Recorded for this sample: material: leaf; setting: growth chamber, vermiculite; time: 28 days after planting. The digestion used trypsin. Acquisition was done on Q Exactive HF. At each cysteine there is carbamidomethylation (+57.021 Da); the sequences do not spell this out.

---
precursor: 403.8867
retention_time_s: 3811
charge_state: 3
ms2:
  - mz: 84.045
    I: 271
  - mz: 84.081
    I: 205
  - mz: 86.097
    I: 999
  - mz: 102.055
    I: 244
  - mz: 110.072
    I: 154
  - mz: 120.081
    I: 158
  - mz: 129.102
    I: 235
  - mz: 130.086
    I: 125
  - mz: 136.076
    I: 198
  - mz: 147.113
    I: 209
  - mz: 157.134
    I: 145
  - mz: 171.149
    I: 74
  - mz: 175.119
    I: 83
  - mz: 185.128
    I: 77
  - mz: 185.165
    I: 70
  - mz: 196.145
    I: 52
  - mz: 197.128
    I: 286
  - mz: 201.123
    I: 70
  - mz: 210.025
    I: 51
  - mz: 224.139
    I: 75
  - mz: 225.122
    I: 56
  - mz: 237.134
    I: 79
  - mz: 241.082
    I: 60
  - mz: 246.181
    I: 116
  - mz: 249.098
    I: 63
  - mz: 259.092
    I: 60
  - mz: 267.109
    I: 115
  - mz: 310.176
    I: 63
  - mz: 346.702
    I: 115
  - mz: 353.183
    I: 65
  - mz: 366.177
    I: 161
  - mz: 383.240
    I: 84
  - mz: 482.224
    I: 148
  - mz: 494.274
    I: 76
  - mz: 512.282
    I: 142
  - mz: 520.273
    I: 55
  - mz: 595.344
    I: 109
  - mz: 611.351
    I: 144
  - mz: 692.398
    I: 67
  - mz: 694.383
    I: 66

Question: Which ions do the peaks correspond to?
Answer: 147.113 y_1 | 246.181 y_2 | 383.240 y_3 | 512.282 y_4 | 611.351 y_5 | 129.102 y_1-H2O | 130.086 y_1-NH3 | 494.274 y_4-H2O | 224.139 b_2-H2O | 225.122 b_2-NH3 | 353.183 b_3-H2O | 482.224 b_4-H2O | 237.134 int HV | 241.082 int EE-H2O | 249.098 int EH-H2O | 259.092 int EE | 267.109 int EH | 366.177 int VEH | 84.045 imm E-H2O | 84.081 imm K-NH3 | 86.097 imm L/I | 102.055 imm E | 110.072 imm H

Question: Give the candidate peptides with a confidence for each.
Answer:
1. QLEEVVEHVK [99%]

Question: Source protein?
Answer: Peptidoglycan binding-like domain-containing protein (LOC100808436, K7N4K1), residues 143 to 152.